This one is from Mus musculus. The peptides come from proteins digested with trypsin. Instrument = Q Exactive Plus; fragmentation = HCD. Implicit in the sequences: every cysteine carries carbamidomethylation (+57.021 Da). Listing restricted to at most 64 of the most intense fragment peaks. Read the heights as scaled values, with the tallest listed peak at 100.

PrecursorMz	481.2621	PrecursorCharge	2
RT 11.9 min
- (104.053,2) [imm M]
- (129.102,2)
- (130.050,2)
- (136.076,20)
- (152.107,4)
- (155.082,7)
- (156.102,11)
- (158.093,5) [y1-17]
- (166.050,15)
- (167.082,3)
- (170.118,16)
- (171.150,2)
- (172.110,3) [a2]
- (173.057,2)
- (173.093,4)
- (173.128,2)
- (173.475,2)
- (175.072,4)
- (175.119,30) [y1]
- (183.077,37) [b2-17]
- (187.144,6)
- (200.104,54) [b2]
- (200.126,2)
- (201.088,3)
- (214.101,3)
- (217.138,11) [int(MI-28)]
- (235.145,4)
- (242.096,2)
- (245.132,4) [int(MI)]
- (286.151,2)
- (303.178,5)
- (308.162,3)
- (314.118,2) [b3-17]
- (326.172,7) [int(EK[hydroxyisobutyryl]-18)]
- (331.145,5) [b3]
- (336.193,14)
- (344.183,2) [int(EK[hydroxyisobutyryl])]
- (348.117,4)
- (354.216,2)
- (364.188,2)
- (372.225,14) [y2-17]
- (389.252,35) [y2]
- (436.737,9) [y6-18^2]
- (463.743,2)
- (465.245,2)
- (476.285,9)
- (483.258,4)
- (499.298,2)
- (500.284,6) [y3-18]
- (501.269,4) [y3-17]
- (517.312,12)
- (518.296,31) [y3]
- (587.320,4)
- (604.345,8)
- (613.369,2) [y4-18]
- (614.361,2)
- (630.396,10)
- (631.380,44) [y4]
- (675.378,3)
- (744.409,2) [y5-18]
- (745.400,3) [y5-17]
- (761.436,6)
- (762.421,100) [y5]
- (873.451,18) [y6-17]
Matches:
  AQMIEK[hydroxyisobutyryl]R, probable, 90%
Modifications: hydroxyisobutyrylation on K6
Chemical formula: C40H72N12O13S
Calculated mass: 960.5063 Da
Mass error: +3.5 ppm
Intensity explained: 67%
Bonds covered: 5 of 6
Organism: Mus musculus
Neutral mass: 960.510 Da